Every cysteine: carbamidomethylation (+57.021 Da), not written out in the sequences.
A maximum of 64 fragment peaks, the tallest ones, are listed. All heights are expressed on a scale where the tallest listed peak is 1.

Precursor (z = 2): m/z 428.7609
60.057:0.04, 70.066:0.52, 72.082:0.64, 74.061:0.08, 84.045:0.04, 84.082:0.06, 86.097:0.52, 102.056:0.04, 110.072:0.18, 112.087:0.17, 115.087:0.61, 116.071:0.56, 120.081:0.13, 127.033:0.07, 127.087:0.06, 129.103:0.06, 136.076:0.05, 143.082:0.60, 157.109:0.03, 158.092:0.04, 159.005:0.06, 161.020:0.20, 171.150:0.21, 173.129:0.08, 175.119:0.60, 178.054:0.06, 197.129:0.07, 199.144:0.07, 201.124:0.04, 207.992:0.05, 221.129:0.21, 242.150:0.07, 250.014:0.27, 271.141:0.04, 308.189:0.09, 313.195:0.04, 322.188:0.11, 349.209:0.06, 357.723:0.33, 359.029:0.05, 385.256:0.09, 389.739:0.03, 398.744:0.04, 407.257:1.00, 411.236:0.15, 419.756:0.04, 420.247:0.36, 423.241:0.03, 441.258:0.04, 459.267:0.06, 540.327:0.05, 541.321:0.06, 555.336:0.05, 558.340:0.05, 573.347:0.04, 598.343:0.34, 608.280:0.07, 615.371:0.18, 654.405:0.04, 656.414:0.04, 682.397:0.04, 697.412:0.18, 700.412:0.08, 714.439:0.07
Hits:
#1 [Carbamyl]-VVGNIRR, probability 90%
Mods: carbamylation on the N-terminus
Elemental formula: C35H65N15O10
Intensity explained: 50%
Bonds covered: 3 of 6
Species: Candidatus Nitrospira
Residues whose order the peaks leave open: G3-R6
Annotated peaks:
m/z 72.082: immonium V
m/z 86.097: immonium L/I
m/z 112.087: immonium R-NH3
m/z 115.087: a1
m/z 143.082: b1
m/z 157.109: y1-H2O
m/z 158.092: y1-NH3
m/z 175.119: y1
m/z 242.150: b2
m/z 271.141: internal-VGN
m/z 308.189: y5^2+
m/z 349.209: y6-NH3^2+
m/z 357.723: y6^2+
m/z 419.756: precursor-H2O^2+
m/z 420.247: precursor-NH3^2+
m/z 441.258: internal-GNIR
m/z 541.321: y4-NH3
m/z 598.343: y5-NH3
m/z 615.371: y5
m/z 654.405: a6
m/z 682.397: b6
m/z 697.412: y6-NH3
m/z 714.439: y6

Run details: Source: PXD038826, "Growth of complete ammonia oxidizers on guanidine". Taxon: Candidatus Nitrospira inopinata. The peptides result from digestion with trypsin. The mass spectrometer used was Q Exactive HF, with HCD as the fragmentation method.